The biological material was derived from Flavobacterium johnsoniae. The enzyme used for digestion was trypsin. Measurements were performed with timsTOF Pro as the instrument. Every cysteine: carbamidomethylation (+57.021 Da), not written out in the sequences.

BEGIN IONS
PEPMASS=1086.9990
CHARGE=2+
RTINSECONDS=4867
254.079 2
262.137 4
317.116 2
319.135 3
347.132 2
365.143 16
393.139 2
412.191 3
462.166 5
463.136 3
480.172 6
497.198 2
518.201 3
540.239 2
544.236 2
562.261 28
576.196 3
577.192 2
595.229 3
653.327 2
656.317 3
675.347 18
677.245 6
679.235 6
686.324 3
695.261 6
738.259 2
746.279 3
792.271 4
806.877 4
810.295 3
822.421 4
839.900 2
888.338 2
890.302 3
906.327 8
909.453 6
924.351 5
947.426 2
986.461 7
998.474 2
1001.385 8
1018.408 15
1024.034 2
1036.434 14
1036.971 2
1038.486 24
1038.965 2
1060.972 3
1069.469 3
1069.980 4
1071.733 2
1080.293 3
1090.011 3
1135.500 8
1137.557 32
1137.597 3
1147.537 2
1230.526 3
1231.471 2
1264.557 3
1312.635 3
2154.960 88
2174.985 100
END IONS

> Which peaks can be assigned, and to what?
y2 +DK (262.14), y4 +NW (562.26), y5 +L (675.35), y6 +F (822.42), y7 +S (909.45), y8 +E (1038.49), y9 +V (1137.56), y16++ (986.46), b3 +NSY (365.14), b4 +D (480.17), b6 +NT (695.26), b9 +NNI (1036.43), b10 +V (1135.50), b11 +E (1264.56), b3-H2O (347.13), b4-H2O (462.17), b5-H2O (576.20), b5-NH3 (577.19), b6-H2O (677.25), b7-NH3 (792.27), b8-NH3 (906.33), b9-H2O (1018.41), internal YDN (393.14)

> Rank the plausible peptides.
* NSYDNTNNIVESFLNWDK (0.99)

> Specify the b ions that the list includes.
b3, b4, b6, b9, b10 and b11.

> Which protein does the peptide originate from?
SusC-like TonB-dependent receptor (Fjoh_3127, A5FF77), residues 485 to 502.

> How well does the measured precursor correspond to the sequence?
The mass error is +3.4 ppm, as the calculated m/z is 1086.9953.

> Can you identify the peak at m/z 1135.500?
At m/z 1135.500: b10, corresponding to the first 10 residues (NSYDNTNNIV), charge 1+.